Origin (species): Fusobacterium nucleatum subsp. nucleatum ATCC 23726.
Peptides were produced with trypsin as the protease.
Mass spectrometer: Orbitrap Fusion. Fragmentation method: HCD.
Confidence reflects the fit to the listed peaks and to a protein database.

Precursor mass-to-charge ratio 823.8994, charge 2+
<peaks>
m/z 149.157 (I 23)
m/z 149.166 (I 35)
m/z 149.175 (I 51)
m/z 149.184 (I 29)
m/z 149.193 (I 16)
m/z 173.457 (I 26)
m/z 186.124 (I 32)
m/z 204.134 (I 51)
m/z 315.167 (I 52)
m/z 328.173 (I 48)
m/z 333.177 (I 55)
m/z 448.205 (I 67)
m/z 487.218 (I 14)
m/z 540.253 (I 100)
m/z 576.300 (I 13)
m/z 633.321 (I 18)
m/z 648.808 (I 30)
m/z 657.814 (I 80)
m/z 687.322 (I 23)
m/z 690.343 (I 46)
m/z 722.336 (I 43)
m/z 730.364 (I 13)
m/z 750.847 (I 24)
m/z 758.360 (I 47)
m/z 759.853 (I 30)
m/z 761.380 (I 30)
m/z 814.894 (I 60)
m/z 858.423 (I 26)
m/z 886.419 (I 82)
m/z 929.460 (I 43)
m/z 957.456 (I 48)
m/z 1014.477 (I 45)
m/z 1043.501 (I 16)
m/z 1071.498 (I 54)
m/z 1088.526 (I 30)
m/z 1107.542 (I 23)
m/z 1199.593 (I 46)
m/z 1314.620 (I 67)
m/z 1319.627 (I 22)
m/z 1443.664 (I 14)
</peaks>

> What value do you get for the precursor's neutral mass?
In daltons, 1645.784, from (m/z − 1.00728) × 2.

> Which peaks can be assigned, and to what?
{"540.253": "b_6+", "886.419": "b_9+", "657.814": "b_14++", "1314.620": "b_14+", "448.205": "y_4+", "814.894": "precursor-H2O++", "333.177": "y_3+", "1071.498": "b_12+", "315.167": "y_3-H2O+", "204.134": "y_2+", "957.456": "b_10+", "328.173": "b_4+", "758.360": "b_8+", "1199.593": "b_13+", "690.343": "y_7+", "1014.477": "b_11+", "929.460": "a_10+", "722.336": "b_15++", "186.124": "y_2-H2O+", "761.380": "y_8+", "648.808": "b_14-H2O++", "858.423": "a_9+", "750.847": "b_16++", "687.322": "b_7+", "1107.542": "y_11+", "1319.627": "y_13+", "633.321": "y_6+", "1043.501": "a_12+", "1443.664": "b_15+", "730.364": "a_8+", "576.300": "y_5+"}

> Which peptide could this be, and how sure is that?
GGGRPDFAQAGGKDEGK
Estimated confidence: very high

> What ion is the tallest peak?
The peak at m/z 540.253 is assigned to b_6+, which represents the first 6 residues (GGGRPD), charge 1+.

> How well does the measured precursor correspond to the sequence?
Theoretical m/z 823.8977; mass error +2.1 ppm.

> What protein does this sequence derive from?
Alanine--tRNA ligase (alaS, Q8RFJ8), residues 834 to 850.

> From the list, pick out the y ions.
y2, y3, y4, y5, y6, y7, y8, y11 and y13.